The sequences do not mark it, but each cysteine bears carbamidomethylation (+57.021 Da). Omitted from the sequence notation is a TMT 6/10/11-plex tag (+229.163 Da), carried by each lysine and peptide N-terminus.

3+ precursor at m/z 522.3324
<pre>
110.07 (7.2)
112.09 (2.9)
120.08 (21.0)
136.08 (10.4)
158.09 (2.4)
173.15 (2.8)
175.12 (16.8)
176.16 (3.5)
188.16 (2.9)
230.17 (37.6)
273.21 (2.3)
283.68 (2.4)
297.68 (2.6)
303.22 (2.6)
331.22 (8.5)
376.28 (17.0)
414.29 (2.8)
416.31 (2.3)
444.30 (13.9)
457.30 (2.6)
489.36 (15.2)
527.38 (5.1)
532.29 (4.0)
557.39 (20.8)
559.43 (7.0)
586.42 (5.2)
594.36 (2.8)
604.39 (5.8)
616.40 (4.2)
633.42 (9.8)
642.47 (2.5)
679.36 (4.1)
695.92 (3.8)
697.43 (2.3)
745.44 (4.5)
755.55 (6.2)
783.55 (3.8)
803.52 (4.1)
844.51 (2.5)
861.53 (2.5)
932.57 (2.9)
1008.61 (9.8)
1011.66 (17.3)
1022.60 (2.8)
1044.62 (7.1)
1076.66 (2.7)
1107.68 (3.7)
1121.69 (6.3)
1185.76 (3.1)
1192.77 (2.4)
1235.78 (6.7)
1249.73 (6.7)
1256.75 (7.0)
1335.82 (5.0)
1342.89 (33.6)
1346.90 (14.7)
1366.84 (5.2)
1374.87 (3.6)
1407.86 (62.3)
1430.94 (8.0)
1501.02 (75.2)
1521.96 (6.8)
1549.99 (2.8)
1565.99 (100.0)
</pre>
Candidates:
1. TIIFVETKR | 0.99
Theoretical neutral mass: 1563.9754 Da; Precursor error: -0.0 ppm; Explained intensity: 26%; Bond coverage: 7 of 8; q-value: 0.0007; Protein match: Probable ATP-dependent RNA helicase DDX17 (DDX17, Q92841); Protein positions: 421-429; Order taken from the database: T7-K8
Peak identities: {"230.17": "cleaved tag", "120.08": "Imm-F", "557.39": "b3", "175.12": "y1", "444.30": "b2", "1008.61": "y6", "633.42": "y3", "331.22": "b1", "1121.69": "y7", "745.44": "y4-NH3", "616.40": "y3-NH3", "803.52": "b5", "112.09": "Imm-R-NH3", "932.57": "b6", "303.22": "a1", "861.53": "y5", "844.51": "y5-NH3", "158.09": "y1-NH3", "416.31": "a2"}

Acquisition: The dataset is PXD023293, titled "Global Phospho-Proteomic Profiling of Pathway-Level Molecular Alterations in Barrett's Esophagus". Species of origin: Homo sapiens. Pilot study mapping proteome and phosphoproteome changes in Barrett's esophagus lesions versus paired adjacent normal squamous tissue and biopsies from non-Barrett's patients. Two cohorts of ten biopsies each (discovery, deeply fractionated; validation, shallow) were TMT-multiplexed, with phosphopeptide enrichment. Experimental condition: material: esophageal biopsy; multiplexed: Barrett's esophagus, paired adjacent normal and non-Barrett's control biopsies. The digestion used trypsin. MS/MS acquired on Q Exactive HF-X. Fragments with a clear isotope pattern were recalculated as singly charged ions.